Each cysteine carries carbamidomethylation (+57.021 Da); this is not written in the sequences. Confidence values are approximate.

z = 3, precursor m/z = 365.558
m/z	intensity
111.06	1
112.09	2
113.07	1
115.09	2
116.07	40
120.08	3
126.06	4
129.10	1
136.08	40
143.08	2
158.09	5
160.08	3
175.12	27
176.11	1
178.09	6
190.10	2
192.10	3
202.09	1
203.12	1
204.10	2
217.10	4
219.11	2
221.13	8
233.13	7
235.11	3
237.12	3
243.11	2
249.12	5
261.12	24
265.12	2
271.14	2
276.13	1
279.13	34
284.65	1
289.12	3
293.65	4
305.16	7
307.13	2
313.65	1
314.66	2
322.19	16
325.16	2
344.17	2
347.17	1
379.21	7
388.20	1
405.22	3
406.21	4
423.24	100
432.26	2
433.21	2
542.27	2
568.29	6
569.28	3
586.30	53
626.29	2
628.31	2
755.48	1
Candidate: no confident match
Precursor neutral mass: 1093.652 Da

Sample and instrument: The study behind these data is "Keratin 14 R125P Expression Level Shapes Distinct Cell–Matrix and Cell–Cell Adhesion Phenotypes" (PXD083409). Sample origin: Homo sapiens. Experimental condition: material: integrin adhesion complexes from keratinocytes; time: 72 h culture; extract: DTBP-crosslinked integrin adhesion complex isolation, in-gel trypsin digestion. The sample was digested using trypsin. Measurements were performed with Q Exactive HF as the instrument.